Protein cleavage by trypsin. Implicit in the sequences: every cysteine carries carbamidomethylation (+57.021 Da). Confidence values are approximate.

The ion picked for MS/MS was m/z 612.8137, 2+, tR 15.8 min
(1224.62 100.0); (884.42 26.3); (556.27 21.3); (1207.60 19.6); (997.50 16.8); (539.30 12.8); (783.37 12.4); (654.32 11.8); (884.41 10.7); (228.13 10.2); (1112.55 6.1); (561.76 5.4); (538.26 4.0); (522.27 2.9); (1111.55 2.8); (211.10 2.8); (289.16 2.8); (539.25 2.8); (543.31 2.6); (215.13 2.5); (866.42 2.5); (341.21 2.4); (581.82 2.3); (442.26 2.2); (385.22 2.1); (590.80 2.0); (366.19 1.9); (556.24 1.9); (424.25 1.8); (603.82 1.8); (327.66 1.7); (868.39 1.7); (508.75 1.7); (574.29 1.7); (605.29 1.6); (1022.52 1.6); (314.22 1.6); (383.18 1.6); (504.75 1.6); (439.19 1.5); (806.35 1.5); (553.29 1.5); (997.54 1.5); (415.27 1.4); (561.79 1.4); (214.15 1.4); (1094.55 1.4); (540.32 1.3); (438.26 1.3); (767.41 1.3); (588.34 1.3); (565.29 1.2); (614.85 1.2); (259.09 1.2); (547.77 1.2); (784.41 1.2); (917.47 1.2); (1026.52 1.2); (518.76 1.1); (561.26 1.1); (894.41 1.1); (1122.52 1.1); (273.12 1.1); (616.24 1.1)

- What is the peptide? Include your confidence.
  LNITEDHLNR, probability 99%

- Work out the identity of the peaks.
  289.16 -> y2+, 539.30 -> y4+, 654.32 -> y5+, 327.66 -> y5++, 783.37 -> y6+, 884.42 -> y7+, 997.50 -> y8+, 1111.55 -> y9+, 556.27 -> y9++, 228.13 -> b2+, 341.21 -> b3+, 442.26 -> b4+, 385.22 -> y3-NH3+, 522.27 -> y4-NH3+, 383.18 -> y6-H2O++, 866.42 -> y7-H2O+, 547.77 -> y9-NH3++, 211.10 -> b2-NH3+, 424.25 -> b4-H2O+, 553.29 -> b5-H2O+, 806.35 -> b7-NH3+, 603.82 -> parent-H2O++, 1224.62 -> parent+

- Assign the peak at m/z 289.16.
  The peak at m/z 289.16 comes from y2+, that is, the last 2 residues (NR), charge 1+.

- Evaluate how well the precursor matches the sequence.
  The calculated m/z comes out at 612.8202, for an error of -10.6 ppm.

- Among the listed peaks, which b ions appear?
  b2, b3 and b4.